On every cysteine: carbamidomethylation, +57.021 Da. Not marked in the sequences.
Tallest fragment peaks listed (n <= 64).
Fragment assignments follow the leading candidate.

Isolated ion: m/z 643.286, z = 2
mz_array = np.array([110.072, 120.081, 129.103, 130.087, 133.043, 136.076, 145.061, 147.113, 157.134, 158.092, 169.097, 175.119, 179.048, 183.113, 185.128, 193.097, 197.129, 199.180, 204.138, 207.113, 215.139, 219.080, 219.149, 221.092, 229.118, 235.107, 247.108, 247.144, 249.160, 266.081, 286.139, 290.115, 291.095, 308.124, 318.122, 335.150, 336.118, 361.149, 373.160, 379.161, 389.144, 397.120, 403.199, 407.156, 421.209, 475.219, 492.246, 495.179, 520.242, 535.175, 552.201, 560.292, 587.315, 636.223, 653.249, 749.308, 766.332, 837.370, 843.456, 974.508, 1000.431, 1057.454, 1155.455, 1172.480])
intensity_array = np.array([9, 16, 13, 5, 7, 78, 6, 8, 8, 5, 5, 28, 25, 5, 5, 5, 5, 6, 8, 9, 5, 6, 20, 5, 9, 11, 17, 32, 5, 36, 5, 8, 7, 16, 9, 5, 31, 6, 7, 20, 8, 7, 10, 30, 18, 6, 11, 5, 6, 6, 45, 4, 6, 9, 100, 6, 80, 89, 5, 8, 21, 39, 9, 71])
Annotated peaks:
653.249  y5
837.370  y7
766.332  y6
136.076  Y immonium
1172.480  y10
552.201  y4
1057.454  y9
336.118  int(N(deam)GY)
407.156  int(N(deam)GYA)
175.119  y1
1000.431  y8
492.246  a5
235.107  int(YA)
229.118  b2
1155.455  y10-NH3
636.223  y5-NH3
318.122  y2-NH3
207.113  int(YA-CO)
157.134  int(AL-CO)
133.043  C(cam) immonium
520.242  b5
535.175  y4-NH3
749.308  y6-NH3
158.092  y1-NH3
495.179  y3
335.150  y2
286.139  b3
185.128  int(AL)
193.097  int(GY-CO)
197.129  int(LT-H2O)
221.092  int(GY)
215.139  int(LT)
Call: IN(deam)GYALTGCCR
Confidence in the match: 0.99
Formula: C52H84N16O18S2
Cleavages seen: 10 of 10
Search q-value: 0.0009
Residues whose order the peaks leave open: none

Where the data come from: The study covers Spodoptera frugiperda and Trichoplusia ni. Recorded for this sample: strain: Sf21; material: cells; extract: tryptic peptides, high pH reversed-phase prefractionated; method: MaxQuant Andromeda peak list, HCD FTMS. Proteins were cut into peptides with trypsin. Fragment peaks have been charge-reduced to 1+ wherever their charge could be determined.